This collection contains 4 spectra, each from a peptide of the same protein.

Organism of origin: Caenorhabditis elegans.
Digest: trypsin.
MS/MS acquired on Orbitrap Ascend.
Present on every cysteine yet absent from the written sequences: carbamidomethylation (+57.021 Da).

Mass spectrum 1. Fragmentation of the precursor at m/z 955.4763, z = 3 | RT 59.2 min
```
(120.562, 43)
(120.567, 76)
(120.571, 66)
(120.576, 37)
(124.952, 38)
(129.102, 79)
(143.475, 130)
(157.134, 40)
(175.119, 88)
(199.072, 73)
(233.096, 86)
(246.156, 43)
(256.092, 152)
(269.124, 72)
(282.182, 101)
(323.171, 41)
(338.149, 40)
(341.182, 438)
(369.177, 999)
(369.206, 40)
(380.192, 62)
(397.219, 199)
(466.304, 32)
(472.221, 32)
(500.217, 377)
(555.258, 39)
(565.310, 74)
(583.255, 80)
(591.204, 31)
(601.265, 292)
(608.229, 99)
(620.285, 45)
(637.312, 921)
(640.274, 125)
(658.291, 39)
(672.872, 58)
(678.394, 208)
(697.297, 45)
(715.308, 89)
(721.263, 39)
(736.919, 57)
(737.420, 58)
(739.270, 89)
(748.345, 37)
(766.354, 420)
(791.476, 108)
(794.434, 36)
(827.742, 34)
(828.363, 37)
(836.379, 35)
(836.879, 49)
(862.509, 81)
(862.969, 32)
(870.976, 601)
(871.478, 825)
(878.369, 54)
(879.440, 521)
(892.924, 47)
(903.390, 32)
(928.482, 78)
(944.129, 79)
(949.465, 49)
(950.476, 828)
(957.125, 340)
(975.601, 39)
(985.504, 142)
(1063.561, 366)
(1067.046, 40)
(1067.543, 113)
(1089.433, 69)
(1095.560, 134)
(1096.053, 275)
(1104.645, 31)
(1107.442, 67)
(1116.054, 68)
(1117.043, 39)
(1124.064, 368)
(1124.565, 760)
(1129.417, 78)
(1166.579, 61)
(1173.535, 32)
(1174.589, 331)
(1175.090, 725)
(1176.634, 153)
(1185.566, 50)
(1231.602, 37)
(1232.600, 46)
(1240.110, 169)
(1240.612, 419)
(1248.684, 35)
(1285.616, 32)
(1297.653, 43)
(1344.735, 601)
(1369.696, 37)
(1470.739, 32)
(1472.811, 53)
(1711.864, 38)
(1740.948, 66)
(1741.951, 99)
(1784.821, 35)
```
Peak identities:
- 175.119: y1
- 199.072: b2-NH3
- 233.096: int(MT)
- 246.156: y2
- 256.092: b3-NH3
- 269.124: int(PGN)
- 282.182: int(PAL)
- 369.177: b4-NH3
- 397.219: int(PGNK)
- 466.304: int(PALIA)
- 500.217: b5-NH3
- 565.310: int(PGNKPA)
- 601.265: b6-NH3
- 620.285: y5-NH3
- 637.312: y5
- 658.291: b7-NH3
- 672.872: y12^2
- 715.308: b8-NH3
- 736.919: y13^2
- 737.420: y13^2+i
- 748.345: y6-H2O
- 766.354: y6
- 836.379: b17-NH3^2
- 836.879: b17-NH3^2+i
- 870.976: y16^2
- 871.478: y16^2+i
- 878.369: b9-NH3
- 879.440: y7
- 892.924: b18-NH3^2
- 928.482: y17^2
- 949.465: p-H2O^3
- 950.476: y8
- 985.504: y18^2
- 1063.561: y9
- 1067.046: y19^2
- 1095.560: y20^2
- 1096.053: y20^2+i
- 1107.442: b11-NH3
- 1124.064: y21^2
- 1124.565: y21^2+i
- 1174.589: y22^2
- 1175.090: y22^2+i
- 1176.634: y10
- 1231.602: y23-NH3^2
- 1240.110: y23^2
- 1240.612: y23^2+i
- 1344.735: y12
- 1740.948: y16
- 1741.951: y16+i
- 1784.821: b18-NH3
Matches:
* TNGIMTGGYNDPGNKPALIALEPMYAR (very strong, 98%)

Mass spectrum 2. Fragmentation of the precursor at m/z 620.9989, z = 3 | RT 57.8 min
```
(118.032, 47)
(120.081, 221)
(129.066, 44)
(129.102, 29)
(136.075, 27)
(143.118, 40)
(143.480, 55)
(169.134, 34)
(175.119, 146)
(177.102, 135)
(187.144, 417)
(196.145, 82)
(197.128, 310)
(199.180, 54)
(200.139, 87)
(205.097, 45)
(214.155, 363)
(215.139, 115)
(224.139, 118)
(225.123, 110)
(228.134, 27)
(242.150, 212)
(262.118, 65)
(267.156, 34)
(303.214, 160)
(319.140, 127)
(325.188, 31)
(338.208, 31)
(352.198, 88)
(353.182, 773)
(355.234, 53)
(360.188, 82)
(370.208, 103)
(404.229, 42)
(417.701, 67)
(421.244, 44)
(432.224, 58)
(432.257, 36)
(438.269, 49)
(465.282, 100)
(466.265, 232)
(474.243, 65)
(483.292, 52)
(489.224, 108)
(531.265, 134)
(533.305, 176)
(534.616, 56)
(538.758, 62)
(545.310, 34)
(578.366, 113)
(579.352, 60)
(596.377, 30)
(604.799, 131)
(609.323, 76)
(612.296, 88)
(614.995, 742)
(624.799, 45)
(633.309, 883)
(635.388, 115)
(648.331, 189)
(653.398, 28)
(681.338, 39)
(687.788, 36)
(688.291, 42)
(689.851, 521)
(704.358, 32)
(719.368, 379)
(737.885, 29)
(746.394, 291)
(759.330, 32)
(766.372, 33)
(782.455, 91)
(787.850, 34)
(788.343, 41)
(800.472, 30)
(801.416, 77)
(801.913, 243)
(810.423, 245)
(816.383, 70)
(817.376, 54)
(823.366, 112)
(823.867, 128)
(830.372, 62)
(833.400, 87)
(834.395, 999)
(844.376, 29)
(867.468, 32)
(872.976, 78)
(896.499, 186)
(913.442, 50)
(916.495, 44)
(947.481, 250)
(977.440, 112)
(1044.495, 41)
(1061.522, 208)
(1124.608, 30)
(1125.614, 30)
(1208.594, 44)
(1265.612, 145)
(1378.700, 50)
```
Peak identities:
- 120.081: immonium F
- 175.119: y1
- 177.102: int(GF-CO)
- 200.139: int(NI-CO)
- 205.097: int(GF)
- 214.155: a2
- 224.139: b2-H2O
- 225.123: b2-NH3
- 228.134: int(NI)
- 242.150: b2
- 262.118: int(FN)
- 267.156: y4^2
- 303.214: y2
- 319.140: int(GFN)
- 352.198: b3-H2O
- 353.182: b3-NH3
- 355.234: int(LQL)
- 360.188: y6^2
- 370.208: b3
- 417.701: y7^2
- 432.224: int(LGFN)
- 432.257: y3
- 465.282: b4-H2O
- 466.265: b4-NH3
- 474.243: y8^2
- 483.292: b4
- 531.265: y9^2
- 533.305: y4
- 578.366: b5-H2O
- 579.352: b5-NH3
- 596.377: b5
- 604.799: y10^2
- 614.995: p-H2O^3
- 624.799: y11-NH3^2
- 633.309: y11^2
- 635.388: b6-H2O
- 648.331: y5
- 653.398: b6
- 681.338: y12-NH3^2
- 689.851: y12^2
- 719.368: y6
- 737.885: y13-NH3^2
- 746.394: y13^2
- 782.455: b7-H2O
- 800.472: b7
- 801.416: y14-H2O^2
- 801.913: y14-NH3^2
- 810.423: y14^2
- 816.383: y7-H2O
- 817.376: y7-NH3
- 834.395: y7
- 896.499: b8-H2O
- 947.481: y8
- 1044.495: y9-NH3
- 1061.522: y9
- 1124.608: b10-H2O
- 1125.614: b10-H2O+i
- 1208.594: y10
- 1265.612: y11
- 1378.700: y12
Matches:
* QLQLLGFNIDADTEKR (very strong, 99%)

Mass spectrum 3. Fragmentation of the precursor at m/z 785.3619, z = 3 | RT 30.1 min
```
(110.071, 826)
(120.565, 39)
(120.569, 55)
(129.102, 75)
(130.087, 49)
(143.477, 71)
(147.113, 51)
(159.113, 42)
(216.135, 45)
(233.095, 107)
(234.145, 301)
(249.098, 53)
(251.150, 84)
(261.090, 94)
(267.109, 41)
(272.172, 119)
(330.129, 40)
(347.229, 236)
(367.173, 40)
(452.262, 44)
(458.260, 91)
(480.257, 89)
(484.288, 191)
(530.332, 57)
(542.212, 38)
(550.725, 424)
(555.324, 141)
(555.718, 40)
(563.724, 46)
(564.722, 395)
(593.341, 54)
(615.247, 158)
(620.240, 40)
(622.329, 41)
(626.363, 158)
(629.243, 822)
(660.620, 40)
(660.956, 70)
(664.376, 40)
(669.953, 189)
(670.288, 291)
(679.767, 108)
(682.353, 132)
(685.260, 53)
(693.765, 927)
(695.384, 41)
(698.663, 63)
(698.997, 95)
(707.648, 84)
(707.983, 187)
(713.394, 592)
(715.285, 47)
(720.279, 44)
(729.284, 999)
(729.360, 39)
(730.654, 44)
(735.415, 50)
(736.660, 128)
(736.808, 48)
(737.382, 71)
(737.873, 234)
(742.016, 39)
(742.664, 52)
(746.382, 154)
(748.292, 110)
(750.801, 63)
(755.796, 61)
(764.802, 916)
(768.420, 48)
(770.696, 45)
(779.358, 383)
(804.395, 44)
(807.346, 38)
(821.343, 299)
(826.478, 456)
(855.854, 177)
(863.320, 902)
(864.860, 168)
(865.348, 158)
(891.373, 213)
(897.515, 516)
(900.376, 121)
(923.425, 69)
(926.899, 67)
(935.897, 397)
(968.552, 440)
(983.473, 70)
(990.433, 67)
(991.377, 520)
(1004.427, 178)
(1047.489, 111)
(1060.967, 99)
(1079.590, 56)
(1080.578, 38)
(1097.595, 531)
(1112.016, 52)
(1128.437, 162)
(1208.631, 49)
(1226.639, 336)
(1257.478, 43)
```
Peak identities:
- 110.071: immonium H
- 129.102: y1-H2O
- 130.087: y1-NH3
- 147.113: y1
- 216.135: y2-H2O
- 233.095: a2
- 234.145: y2
- 249.098: int(HE-H2O)
- 251.150: int(HL)
- 261.090: b2
- 267.109: int(HE)
- 330.129: int(EEA)
- 347.229: y3
- 367.173: int(SAAH)
- 484.288: y4
- 555.324: y5
- 555.718: b9-H2O^2
- 564.722: b9^2
- 620.240: b10-H2O^2
- 626.363: y6
- 629.243: b10^2
- 682.353: y13^2
- 693.765: b11^2
- 695.384: y7-H2O
- 698.663: y19^3
- 698.997: y19^3+i
- 713.394: y7
- 720.279: b12-H2O^2
- 729.284: b12^2
- 737.382: y14-H2O^2
- 737.873: y14-NH3^2
- 746.382: y14^2
- 748.292: b6
- 755.796: b13-H2O^2
- 764.802: b13^2
- 779.358: p-H2O^3
- 821.343: b14^2
- 826.478: y8
- 855.854: b15-H2O^2
- 863.320: b7
- 864.860: b15^2
- 891.373: b16-H2O^2
- 897.515: y9
- 900.376: b16^2
- 926.899: b17-H2O^2
- 935.897: b17^2
- 968.552: y10
- 991.377: b8
- 1004.427: b18^2
- 1047.489: y19^2
- 1060.967: b19^2
- 1079.590: y11-H2O
- 1080.578: y11-NH3
- 1097.595: y11
- 1112.016: y20^2
- 1128.437: b9
- 1208.631: y12-H2O
- 1226.639: y12
- 1257.478: b10
Matches:
* MEESRDDQHEEAALSAAHLSK (very strong, 99%)

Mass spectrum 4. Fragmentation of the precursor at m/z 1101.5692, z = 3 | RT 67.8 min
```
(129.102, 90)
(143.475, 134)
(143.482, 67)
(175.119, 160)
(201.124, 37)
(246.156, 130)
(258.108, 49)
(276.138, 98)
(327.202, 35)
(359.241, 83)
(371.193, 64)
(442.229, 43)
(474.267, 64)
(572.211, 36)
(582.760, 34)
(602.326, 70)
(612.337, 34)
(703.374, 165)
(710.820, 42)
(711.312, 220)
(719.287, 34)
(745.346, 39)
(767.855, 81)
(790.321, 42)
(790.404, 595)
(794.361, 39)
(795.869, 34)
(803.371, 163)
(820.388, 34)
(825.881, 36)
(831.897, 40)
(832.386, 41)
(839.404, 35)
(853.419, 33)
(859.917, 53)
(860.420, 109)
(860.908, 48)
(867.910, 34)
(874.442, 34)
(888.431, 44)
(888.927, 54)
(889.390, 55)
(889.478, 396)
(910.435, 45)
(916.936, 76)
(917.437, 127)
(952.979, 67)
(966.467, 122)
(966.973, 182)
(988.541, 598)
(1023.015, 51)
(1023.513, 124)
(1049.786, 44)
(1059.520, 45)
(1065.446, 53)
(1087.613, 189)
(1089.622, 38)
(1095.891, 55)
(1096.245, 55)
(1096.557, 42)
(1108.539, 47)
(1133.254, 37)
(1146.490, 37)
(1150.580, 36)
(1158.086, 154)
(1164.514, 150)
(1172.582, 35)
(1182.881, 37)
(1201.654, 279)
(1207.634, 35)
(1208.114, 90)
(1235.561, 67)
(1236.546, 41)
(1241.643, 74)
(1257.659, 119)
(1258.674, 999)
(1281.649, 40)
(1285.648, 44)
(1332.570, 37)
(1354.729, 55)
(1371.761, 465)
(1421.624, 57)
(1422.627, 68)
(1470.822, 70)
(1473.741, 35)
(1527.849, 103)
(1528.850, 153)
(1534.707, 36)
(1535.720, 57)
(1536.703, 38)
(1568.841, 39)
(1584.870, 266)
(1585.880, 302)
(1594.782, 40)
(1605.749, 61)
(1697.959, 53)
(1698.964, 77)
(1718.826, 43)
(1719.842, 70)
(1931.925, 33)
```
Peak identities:
- 175.119: y1
- 246.156: y2
- 258.108: int(EQ)
- 276.138: b2
- 327.202: int(LGGV)
- 359.241: y3
- 371.193: int(AADI)
- 474.267: y4
- 572.211: int(PGCEQ)
- 582.760: b10^2
- 602.326: y5
- 703.374: y6
- 711.312: b13^2
- 719.287: b6
- 767.855: b14^2
- 790.404: y7
- 794.361: b15-H2O^2
- 803.371: b15^2
- 859.917: b16^2
- 888.431: b17^2
- 888.927: b17^2+i
- 889.478: y8
- 916.936: b18^2
- 917.437: b18^2+i
- 966.467: b19^2
- 966.973: b19^2+i
- 988.541: y9
- 1023.015: b20^2
- 1065.446: b9
- 1087.613: y10
- 1095.891: p-NH3^3
- 1108.539: b22^2
- 1158.086: b23^2
- 1164.514: b10
- 1201.654: y11
- 1235.561: b11
- 1241.643: y12-NH3
- 1258.674: y12
- 1354.729: y13-NH3
- 1371.761: y13
- 1421.624: b13
- 1422.627: b13+i
- 1470.822: y14
- 1527.849: y15
- 1528.850: y15+i
- 1534.707: b14
- 1535.720: b14+i
- 1584.870: y16
- 1585.880: y16+i
- 1605.749: b15
- 1697.959: y17
- 1698.964: y17+i
- 1718.826: b16
- 1719.842: b16+i
- 1931.925: b19
Matches:
* M(ox)KPGCEQFAVAADIALGGVLGNVVVSTQDIAR (very strong, 99%)

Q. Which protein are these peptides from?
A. Mitotic chromosome and X-chromosome-associated protein mix-1 (mix-1, Q09591).

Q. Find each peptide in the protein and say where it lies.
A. MEESRDDQHEEAALSAAHLSK (285-305), QLQLLGFNIDADTEKR (463-478), MKPGCEQFAVAADIALGGVLGNVVVSTQDIAR (537-568), TNGIMTGGYNDPGNKPALIALEPMYAR (673-699).

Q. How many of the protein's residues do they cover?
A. 96/1244 residues (8%).